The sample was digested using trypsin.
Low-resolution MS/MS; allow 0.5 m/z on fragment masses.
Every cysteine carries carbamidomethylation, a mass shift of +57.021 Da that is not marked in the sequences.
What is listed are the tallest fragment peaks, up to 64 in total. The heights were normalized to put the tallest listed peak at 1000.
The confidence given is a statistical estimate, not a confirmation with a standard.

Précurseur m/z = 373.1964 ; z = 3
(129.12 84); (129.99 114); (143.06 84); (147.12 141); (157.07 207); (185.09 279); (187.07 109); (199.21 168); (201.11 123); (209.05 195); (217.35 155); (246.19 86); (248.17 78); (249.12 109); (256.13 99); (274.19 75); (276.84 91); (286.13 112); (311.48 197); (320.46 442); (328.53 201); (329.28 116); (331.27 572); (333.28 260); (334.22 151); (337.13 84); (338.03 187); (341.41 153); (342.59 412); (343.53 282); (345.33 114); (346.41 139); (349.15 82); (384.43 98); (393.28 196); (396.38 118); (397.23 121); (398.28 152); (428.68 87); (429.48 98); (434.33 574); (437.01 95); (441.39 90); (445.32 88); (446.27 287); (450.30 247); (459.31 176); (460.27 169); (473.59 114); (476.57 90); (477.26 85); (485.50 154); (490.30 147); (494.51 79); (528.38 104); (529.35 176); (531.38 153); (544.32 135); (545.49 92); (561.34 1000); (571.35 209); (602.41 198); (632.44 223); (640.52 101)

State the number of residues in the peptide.
Length: 10 residues.

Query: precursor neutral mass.
The expression (m/z − 1.00728) × 3 evaluates to 1116.567 Da.

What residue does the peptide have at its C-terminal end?
R = arginine.

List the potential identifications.
AHFSQLTSAR
Probability: 99%

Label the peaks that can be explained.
{"y2+": 246.19, "y3+": 333.28, "y4+": 434.33, "y5++": 274.19, "b2+": 209.05, "b5+": 571.35, "b6++": 342.59, "b7++": 393.28, "b8++": 437.01}